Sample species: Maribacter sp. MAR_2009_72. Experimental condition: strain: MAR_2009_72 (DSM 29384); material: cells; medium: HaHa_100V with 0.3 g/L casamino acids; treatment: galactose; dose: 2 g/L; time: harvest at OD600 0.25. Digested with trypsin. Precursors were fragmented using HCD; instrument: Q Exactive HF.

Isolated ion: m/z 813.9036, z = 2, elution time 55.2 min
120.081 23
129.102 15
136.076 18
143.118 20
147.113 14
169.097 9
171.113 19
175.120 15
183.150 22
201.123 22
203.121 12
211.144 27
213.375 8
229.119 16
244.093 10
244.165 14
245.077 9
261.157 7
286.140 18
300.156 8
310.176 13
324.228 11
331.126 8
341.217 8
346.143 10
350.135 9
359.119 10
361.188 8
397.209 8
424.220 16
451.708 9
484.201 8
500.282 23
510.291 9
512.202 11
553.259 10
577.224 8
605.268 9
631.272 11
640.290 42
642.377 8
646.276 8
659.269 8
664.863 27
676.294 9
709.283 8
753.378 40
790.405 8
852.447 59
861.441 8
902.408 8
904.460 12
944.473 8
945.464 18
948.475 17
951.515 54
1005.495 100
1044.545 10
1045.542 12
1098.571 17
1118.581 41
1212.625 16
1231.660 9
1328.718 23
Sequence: VADENFVVLSENYK (0.99)
PTMs: none | Precursor mass error: -0.6 ppm | Share of listed intensity explained: 42% | Bonds covered: 12 of 13 | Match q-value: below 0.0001 | Precursor neutral mass: 1625.793 Da | Stretches of unproven order: V1-A2
Fragment annotation: 120.081 = F immonium; 129.102 = y1-H2O; 136.076 = Y immonium; 143.118 = a2; 147.113 = y1; 171.113 = b2; 286.140 = b3; 310.176 = y2; 331.126 = internal-SEN; 359.119 = internal-DEN; 361.188 = internal-NFV; 424.220 = y3; 512.202 = b5-NH3; 553.259 = y4; 640.290 = y5; 659.269 = b6-NH3; 676.294 = b6; 753.378 = y6; 852.447 = y7; 951.515 = y8; 1098.571 = y9; 1212.625 = y10
Looks chimeric with: DIAPLIGSANTTVEAR, charge 2, m/z 814.44; its peaks: 175.120 = y1; 229.119 = b2; 300.156 = b3; 397.209 = b4; 510.291 = b5; 790.405 = y7; 861.441 = y8; 948.475 = y9; 1005.495 = y10; 1118.581 = y11; 1231.660 = y12; 1328.718 = y13